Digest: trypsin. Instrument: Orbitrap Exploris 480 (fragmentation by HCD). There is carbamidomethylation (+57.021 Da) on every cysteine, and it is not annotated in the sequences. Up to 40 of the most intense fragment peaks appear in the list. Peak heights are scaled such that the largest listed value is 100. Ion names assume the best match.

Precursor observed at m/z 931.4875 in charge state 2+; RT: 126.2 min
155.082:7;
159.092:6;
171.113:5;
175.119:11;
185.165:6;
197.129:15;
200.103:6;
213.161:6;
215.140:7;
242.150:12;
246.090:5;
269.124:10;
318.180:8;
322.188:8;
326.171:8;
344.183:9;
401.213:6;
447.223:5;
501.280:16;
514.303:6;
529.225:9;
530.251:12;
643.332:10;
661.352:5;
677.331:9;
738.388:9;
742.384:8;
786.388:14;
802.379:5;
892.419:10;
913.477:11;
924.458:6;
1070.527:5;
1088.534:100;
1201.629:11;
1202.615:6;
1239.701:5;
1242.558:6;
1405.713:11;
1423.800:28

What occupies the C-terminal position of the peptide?
R (arginine).

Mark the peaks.
171.113 int. LG; 175.119 y1; 197.129 b2-H2O; 215.140 b2; 318.180 int. LGF; 322.188 y2; 326.171 b3-H2O; 344.183 b3; 447.223 int. ELGF; 661.352 b6; 677.331 y5; 892.419 y8; 1070.527 y10-H2O; 1088.534 y10; 1201.629 y11; 1405.713 y13

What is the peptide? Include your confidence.
LTELGFIPVGGTPEEFR (confident)

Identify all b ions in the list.
b2, b3 and b6.

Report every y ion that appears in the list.
y1, y2, y5, y8, y10, y11 and y13.

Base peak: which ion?
That's y10 at m/z 1088.534, in other words the last 10 residues (PVGGTPEEFR), charge 1+.

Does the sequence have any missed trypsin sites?
Zero missed sites.